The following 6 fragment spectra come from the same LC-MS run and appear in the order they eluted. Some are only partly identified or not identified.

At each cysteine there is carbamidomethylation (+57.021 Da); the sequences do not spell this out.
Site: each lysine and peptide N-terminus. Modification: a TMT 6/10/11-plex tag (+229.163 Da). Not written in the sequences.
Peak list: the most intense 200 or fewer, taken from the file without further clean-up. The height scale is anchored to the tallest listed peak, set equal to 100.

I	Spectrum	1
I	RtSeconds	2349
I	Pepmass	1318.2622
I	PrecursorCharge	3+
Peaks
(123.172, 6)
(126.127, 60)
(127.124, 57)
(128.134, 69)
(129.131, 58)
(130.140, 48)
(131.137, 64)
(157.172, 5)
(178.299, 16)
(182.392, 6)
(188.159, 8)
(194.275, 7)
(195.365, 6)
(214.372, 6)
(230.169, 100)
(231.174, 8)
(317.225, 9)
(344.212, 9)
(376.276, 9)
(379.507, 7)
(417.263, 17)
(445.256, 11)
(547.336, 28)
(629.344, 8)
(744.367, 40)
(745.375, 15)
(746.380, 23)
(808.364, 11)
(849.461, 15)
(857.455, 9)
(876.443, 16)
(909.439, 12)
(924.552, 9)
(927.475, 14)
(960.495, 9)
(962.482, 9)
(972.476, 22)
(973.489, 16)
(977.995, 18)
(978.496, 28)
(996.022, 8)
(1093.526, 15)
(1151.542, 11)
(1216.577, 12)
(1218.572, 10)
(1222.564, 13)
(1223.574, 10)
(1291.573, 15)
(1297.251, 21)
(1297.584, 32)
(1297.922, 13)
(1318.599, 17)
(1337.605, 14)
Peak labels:
- 376.276: y_1
- 547.336: y_3
- 849.461: y_6
- 978.496: y_7
- 1093.526: y_8
- 1222.564: y_9
- 1337.605: y_10
- 876.443: y_12++
- 344.212: b_2
- 445.256: b_3
- 808.364: b_6
- 960.495: y_7-H2O
- 629.344: b_5-CH4SO
- 744.367: b_6-CH4SO
- 857.455: b_7-CH4SO
- 972.476: b_8-CH4SO
- 417.263: a_3
- 230.169: cleaved tag
- 126.127: tag reporter
- 127.124: tag reporter
- 128.134: tag reporter
- 129.131: tag reporter
- 130.140: tag reporter
- 131.137: tag reporter
- 231.174: cleaved tag isotope
- 745.375: b_6-CH4SO isotope
- 1223.574: y_9 isotope
Peptide call: GGTM[Oxidation]TDLDEQDDESMETTGKDEDENSTGNK (0.90)

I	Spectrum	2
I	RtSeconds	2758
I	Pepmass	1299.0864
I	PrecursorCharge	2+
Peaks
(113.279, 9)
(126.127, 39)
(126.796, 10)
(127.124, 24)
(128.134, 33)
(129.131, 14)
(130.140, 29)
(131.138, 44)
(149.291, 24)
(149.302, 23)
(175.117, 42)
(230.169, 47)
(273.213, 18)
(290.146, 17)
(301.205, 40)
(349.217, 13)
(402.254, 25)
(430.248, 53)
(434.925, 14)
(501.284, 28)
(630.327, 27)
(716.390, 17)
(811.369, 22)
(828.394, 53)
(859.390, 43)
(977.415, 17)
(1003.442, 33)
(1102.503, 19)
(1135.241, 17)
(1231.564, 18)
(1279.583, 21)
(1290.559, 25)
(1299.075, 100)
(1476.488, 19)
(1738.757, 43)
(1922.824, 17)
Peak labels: -
Peptide call: not identified

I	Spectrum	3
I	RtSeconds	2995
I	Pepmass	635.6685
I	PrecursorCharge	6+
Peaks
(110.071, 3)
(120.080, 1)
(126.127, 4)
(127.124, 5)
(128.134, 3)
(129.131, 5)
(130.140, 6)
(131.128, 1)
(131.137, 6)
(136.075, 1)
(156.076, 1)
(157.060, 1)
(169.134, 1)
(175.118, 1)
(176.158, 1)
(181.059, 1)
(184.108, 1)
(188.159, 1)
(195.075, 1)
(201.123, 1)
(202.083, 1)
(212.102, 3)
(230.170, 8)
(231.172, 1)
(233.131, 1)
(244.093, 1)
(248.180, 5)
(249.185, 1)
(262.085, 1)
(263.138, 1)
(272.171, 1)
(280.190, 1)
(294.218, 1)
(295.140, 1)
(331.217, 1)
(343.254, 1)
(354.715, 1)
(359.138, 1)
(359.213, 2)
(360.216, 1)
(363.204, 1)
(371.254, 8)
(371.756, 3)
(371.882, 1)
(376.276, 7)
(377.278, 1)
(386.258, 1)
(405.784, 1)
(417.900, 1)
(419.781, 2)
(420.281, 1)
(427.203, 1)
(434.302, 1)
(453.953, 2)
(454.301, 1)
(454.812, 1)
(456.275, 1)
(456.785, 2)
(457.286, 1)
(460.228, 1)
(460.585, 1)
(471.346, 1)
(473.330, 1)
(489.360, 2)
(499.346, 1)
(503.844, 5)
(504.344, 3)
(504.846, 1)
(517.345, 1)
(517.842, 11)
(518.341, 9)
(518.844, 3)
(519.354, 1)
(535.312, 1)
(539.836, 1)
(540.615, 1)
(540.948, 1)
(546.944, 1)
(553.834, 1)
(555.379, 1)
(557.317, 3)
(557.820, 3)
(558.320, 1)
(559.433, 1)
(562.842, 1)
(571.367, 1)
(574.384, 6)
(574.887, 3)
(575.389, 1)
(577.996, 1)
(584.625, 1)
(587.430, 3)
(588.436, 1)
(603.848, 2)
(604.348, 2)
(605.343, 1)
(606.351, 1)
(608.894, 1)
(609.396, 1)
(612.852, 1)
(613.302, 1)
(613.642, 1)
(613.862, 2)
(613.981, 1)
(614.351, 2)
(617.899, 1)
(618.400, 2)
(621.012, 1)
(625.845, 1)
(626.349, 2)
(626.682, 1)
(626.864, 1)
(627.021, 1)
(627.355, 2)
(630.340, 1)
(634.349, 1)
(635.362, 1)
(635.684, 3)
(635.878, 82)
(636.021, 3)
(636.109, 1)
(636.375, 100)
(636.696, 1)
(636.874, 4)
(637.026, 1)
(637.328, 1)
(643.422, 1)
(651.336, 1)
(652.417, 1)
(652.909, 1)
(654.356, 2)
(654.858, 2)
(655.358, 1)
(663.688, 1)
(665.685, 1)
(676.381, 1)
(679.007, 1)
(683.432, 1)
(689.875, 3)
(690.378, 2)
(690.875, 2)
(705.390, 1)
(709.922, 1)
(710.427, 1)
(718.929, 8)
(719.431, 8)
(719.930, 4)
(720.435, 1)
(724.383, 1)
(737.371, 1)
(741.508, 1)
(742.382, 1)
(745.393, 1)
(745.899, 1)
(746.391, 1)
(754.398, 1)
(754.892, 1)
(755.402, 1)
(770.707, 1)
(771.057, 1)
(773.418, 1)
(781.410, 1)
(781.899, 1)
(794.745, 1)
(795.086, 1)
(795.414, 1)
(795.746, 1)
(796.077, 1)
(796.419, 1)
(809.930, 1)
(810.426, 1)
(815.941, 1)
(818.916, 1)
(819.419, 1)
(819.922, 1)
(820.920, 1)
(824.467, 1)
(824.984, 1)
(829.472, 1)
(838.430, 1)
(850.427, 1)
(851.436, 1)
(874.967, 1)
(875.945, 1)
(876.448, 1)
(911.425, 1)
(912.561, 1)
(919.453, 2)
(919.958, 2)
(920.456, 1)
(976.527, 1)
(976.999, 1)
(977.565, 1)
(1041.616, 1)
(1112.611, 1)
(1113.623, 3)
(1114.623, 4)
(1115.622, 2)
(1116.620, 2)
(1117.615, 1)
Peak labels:
- 376.276: y_1
- 489.360: y_2
- 587.430: b_1
- 294.218: b_1++
- 741.508: b_3
- 371.254: b_3++
- 419.781: b_4++
- 517.842: b_6++
- 574.384: b_7++
- 617.899: b_8++
- 718.929: b_10++
- 471.346: y_2-H2O
- 1113.623: y_7-CH4SO
- 608.894: b_8-H2O++
- 652.909: b_9-NH3++
- 709.922: b_10-H2O++
- 559.433: a_1
- 359.138: internal PNM[Oxidation]
- 110.071: Imm-H
- 120.080: Imm-F
- 230.170: cleaved tag
- 126.127: tag reporter
- 127.124: tag reporter
- 128.134: tag reporter
- 129.131: tag reporter
- 130.140: tag reporter
- 131.137: tag reporter
- 231.172: cleaved tag isotope
- 371.756: b_3++ isotope
- 377.278: y_1 isotope
- 420.281: b_4++ isotope
- 518.341: b_6++ isotope
- 518.844: b_6++ 2nd isotope
- 574.887: b_7++ isotope
- 575.389: b_7++ 2nd isotope
- 588.436: b_1 isotope
- 609.396: b_8-H2O++ isotope
- 618.400: b_8++ isotope
- 710.427: b_10-H2O++ isotope
- 719.431: b_10++ isotope
- 719.930: b_10++ 2nd isotope
- 720.435: b_10++ 3rd isotope
- 1114.623: y_7-CH4SO isotope
- 1115.622: y_7-CH4SO 2nd isotope
- 1116.620: y_7-CH4SO 3rd isotope
Peptide call: KPGPPVLSSDPNM[Oxidation]LSNEEAGHHFEQM[Oxidation]LK (0.90)

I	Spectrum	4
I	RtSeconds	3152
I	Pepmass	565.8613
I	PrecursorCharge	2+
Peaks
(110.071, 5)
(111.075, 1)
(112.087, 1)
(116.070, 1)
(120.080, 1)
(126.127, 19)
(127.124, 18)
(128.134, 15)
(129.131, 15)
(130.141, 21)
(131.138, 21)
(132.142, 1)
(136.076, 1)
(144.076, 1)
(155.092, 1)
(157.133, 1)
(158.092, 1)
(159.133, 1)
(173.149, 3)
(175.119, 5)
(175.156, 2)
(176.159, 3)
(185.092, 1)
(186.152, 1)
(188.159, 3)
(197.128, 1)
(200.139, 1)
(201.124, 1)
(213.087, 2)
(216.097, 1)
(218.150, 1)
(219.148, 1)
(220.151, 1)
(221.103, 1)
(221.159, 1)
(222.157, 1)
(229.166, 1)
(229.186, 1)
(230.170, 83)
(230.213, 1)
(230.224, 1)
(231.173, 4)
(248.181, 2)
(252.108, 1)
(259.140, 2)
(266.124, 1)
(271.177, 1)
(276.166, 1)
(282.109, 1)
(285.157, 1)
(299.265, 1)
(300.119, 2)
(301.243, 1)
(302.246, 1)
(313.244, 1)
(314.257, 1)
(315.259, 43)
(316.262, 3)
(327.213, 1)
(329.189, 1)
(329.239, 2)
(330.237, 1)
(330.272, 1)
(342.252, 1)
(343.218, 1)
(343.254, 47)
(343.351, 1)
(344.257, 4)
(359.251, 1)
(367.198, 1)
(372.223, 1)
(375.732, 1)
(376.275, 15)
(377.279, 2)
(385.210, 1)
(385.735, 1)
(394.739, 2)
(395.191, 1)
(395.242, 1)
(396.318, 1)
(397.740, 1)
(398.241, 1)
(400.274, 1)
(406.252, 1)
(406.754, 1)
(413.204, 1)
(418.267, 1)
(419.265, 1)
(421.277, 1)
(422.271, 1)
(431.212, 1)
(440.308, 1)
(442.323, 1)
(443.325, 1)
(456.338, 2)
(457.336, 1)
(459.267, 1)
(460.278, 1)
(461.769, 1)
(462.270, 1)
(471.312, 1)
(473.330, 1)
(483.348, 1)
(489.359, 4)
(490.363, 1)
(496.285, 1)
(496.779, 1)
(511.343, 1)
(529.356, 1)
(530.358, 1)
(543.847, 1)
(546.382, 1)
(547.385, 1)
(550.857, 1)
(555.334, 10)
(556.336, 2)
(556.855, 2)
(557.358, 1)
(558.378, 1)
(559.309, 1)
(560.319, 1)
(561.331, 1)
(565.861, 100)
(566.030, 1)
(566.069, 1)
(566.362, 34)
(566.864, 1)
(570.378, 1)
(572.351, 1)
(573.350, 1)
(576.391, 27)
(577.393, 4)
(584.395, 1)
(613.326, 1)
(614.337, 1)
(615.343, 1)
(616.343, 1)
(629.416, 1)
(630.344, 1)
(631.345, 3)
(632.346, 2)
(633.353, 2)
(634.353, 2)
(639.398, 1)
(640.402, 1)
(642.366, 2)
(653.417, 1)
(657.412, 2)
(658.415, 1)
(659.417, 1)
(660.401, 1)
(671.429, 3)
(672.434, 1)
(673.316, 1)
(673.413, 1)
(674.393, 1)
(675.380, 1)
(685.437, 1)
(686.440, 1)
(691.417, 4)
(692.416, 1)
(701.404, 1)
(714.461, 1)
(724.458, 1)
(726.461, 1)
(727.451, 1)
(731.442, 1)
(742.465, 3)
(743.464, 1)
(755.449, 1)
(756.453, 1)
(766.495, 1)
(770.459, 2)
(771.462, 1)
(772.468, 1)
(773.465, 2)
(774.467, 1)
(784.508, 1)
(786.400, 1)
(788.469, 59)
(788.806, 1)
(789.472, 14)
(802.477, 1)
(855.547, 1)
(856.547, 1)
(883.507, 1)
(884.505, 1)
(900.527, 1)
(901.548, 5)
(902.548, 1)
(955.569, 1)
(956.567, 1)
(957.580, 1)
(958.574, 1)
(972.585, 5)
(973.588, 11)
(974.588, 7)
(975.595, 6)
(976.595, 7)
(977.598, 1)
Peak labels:
- 175.119: y_1
- 276.166: y_2
- 561.331: y_5
- 675.380: y_6
- 788.469: y_7
- 343.254: b_1
- 456.338: b_2
- 570.378: b_3
- 671.429: b_4
- 742.465: b_5
- 855.547: b_6
- 158.092: y_1-NH3
- 259.140: y_2-NH3
- 372.223: y_3-NH3
- 329.189: y_6-H2O++
- 653.417: b_4-H2O
- 724.458: b_5-H2O
- 315.259: a_1
- 556.855: prec-H2O++
- 565.861: prec++
- 216.097: internal NT
- 112.087: Imm-R-NH3
- 230.170: cleaved tag
- 126.127: tag reporter
- 127.124: tag reporter
- 128.134: tag reporter
- 129.131: tag reporter
- 130.141: tag reporter
- 131.138: tag reporter
- 132.142: tag reporter isotope
- 231.173: cleaved tag isotope
- 316.262: a_1 isotope
- 344.257: b_1 isotope
- 557.358: prec-H2O++ isotope
- 566.362: prec++ isotope
- 566.864: prec++ 2nd isotope
- 672.434: b_4 isotope
- 743.464: b_5 isotope
- 789.472: y_7 isotope
- 856.547: b_6 isotope
Peptide call: LLNTAITR (0.80); else another sequence or form (0.20)

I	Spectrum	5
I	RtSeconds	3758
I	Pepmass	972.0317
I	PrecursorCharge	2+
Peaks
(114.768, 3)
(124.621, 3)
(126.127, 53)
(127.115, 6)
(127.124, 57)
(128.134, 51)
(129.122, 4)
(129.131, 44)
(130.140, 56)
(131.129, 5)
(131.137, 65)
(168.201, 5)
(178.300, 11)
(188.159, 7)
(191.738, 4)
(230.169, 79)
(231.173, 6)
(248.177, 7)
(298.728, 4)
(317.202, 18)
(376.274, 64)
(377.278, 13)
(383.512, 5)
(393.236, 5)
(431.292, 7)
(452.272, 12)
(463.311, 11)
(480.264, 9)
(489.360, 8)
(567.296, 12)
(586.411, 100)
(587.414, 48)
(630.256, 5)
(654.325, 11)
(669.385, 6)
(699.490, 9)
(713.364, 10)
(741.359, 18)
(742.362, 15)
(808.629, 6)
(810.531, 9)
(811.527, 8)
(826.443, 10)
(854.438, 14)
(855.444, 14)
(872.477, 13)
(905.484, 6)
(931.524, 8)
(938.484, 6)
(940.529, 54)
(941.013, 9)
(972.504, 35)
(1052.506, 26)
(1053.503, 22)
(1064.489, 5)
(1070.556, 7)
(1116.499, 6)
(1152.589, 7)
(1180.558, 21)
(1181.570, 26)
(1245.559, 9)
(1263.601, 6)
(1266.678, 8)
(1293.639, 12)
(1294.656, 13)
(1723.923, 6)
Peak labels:
- 376.274: y_1
- 489.360: y_2
- 586.411: y_3
- 699.490: y_4
- 317.202: b_1
- 480.264: b_2
- 567.296: b_3
- 654.325: b_4
- 741.359: b_5
- 854.438: b_6
- 1116.499: b_8
- 810.531: y_5-NH3
- 1052.506: b_8-CH4SO
- 1180.558: b_9-CH4SO
- 1293.639: b_10-CH4SO
- 452.272: a_2
- 713.364: a_5
- 826.443: a_6
- 230.169: cleaved tag
- 126.127: tag reporter
- 127.124: tag reporter
- 128.134: tag reporter
- 129.131: tag reporter
- 130.140: tag reporter
- 131.137: tag reporter
- 231.173: cleaved tag isotope
- 377.278: y_1 isotope
- 587.414: y_3 isotope
- 742.362: b_5 isotope
- 855.444: b_6 isotope
- 1053.503: b_8-CH4SO isotope
- 1181.570: b_9-CH4SO isotope
Peptide call: SYSSSLM[Oxidation]DQIPIK (0.99)

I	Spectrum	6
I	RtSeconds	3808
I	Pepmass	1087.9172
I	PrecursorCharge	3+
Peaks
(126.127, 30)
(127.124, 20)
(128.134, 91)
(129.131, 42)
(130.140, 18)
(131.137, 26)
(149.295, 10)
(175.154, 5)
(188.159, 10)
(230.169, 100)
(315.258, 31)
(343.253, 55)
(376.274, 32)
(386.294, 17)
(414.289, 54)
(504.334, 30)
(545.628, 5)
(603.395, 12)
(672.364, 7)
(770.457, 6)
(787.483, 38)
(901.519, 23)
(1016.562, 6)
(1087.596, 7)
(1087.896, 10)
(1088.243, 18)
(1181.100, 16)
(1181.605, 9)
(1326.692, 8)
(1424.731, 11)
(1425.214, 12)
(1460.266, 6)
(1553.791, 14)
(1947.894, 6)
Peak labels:
- 376.274: y_1
- 504.334: y_2
- 603.395: y_3
- 787.483: y_5
- 901.519: y_6
- 1016.562: y_7
- 1424.731: y_25++
- 1460.266: y_26++
- 343.253: b_1
- 414.289: b_2
- 770.457: b_6
- 672.364: b_11++
- 1181.100: b_21++
- 1326.692: b_11-NH3
- 315.258: a_1
- 386.294: a_2
- 230.169: cleaved tag
- 126.127: tag reporter
- 127.124: tag reporter
- 128.134: tag reporter
- 129.131: tag reporter
- 130.140: tag reporter
- 131.137: tag reporter
- 1181.605: b_21++ isotope
Peptide call: LAPASTMASQRPVSSTGINFDNPSVQK (0.90)

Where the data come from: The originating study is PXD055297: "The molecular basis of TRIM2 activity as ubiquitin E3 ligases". Species in the dataset: Homo sapiens and Mus musculus. Sample details: method: TMT isobaric labelling, high pH reversed-phase fractionation, nanoLC-MS/MS DDA; fraction: fraction 3. Digestion was done with trypsin. Tandem mass spectra were obtained by HCD.